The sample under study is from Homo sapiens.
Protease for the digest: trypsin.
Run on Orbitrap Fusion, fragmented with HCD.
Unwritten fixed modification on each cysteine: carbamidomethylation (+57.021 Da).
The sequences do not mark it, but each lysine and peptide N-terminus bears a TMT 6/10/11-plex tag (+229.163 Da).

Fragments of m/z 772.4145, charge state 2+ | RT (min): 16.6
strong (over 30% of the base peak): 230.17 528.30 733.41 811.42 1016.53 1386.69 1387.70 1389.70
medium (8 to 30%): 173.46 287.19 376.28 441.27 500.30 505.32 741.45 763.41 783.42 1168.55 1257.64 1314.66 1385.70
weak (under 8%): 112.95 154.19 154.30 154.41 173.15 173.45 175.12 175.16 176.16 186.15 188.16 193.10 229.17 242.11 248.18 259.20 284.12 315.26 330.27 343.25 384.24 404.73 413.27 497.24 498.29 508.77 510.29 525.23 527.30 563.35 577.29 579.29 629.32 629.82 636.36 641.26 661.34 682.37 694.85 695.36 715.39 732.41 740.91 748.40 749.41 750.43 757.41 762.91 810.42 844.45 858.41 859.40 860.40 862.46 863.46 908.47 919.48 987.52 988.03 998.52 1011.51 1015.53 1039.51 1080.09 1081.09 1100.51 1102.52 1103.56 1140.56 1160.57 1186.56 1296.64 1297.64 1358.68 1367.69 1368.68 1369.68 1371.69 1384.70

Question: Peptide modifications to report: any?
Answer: The answer is no.

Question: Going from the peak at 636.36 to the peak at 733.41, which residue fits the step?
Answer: With a residue mass of 97.05, proline (P) matches the gap of 97.05.

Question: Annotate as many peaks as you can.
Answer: 733.41 = y4; 1016.53 = y7; 230.17 = tag ion; 811.42 = b7; 528.30 = b4; 376.28 = y1; 287.19 = b1; 1257.64 = y10; 763.41 = parent-H2O^2; 500.30 = a4; 783.42 = a7; 1168.55 = b10; 441.27 = b3; 505.32 = y2; 919.48 = y6; 682.37 = b6; 1103.56 = y8; 1039.51 = b9; 629.82 = y10^2 13C; 259.20 = a1; 629.32 = y10^2; 284.12 = int PGE; 1140.56 = a10; 508.77 = y7^2; 525.23 = int PGSPGE; 510.29 = b4-H2O; 636.36 = y3; 1011.51 = a9; 998.52 = y7-H2O; 908.47 = b8; 413.27 = a3; 384.24 = b2; 641.26 = int PGEPME; 242.11 = int PGS; 844.45 = y5-H2O

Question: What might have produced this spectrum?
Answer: GPGSPGEPMEK
Probability: 99%

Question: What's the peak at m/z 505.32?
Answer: Peak at m/z 505.32, assigned y2: the last 2 residues (EK), charge 1+.

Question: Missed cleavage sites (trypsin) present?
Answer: None.

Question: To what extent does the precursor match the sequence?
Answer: Theoretical m/z = 772.4132, thus error = +1.7 ppm.

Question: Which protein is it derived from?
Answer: Serine/threonine kinase-like domain-containing protein STKLD1 (STKLD1, Q8NE28), residues 17 to 27.